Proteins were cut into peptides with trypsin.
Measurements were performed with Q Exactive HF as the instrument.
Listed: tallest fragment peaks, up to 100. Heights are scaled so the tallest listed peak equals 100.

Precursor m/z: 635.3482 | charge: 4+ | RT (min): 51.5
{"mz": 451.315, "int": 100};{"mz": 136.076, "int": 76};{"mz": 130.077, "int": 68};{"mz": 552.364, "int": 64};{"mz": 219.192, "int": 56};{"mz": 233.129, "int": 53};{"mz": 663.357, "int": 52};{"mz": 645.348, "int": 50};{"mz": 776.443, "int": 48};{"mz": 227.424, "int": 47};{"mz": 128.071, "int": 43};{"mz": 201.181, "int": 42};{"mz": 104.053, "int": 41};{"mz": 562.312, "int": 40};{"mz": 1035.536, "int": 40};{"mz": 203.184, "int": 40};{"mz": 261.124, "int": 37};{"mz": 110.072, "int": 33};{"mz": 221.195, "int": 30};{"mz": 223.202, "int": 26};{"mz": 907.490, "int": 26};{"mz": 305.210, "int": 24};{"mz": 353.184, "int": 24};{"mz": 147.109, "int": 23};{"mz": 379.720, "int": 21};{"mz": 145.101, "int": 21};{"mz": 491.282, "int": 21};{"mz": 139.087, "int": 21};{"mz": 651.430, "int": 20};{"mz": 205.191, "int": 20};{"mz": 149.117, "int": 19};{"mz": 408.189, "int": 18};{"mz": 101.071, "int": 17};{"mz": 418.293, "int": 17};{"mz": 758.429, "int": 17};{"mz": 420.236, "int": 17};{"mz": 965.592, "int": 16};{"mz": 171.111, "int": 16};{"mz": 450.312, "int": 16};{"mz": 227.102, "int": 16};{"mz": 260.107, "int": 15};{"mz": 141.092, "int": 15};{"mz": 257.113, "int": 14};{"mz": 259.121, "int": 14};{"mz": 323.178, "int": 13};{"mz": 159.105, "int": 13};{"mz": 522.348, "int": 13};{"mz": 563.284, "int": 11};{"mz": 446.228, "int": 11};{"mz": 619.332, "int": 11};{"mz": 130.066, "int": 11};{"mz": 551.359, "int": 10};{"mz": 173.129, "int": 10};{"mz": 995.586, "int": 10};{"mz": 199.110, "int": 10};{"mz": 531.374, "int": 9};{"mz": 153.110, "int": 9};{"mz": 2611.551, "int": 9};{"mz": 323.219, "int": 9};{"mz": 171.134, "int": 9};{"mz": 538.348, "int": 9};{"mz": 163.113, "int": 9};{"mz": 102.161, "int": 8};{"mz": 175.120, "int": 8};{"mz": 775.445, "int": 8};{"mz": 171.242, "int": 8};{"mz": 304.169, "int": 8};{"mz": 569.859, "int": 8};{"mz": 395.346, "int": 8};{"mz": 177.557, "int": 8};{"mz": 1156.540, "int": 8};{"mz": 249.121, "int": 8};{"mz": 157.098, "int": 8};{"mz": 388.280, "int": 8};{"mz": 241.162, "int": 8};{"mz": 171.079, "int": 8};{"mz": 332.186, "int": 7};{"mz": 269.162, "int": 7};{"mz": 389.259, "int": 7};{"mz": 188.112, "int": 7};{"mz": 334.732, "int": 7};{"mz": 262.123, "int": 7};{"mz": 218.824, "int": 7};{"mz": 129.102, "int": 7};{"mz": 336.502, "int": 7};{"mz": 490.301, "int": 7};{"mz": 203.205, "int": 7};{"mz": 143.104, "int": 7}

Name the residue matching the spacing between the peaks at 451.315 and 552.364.
The spacing comes out at 101.049. That corresponds to threonine (T), residue mass 101.048.

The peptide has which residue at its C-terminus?
Lysine [K].

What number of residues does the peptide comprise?
Its length is 18 residues.

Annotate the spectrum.
Imm-Q 101.071 | Imm-M 104.053 | Imm-Y 136.076 | intact tag 305.210 | int. PYF 408.189 | b1+ 420.236 | y1+ 451.315 | b2+ 491.282 | y2+ 552.364 | b3+ 562.312 | b4-H2O+ 645.348 | y3+ 651.430 | b4+ 663.357 | b5-H2O+ 758.429 | b5+ 776.443 | b6+ 907.490 | y7+ 995.586 | b7+ 1035.536

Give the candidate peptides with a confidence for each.
(+304.21)-DAATIMQPYFTSSGLVTK(+304.21)
Certainty: 0.99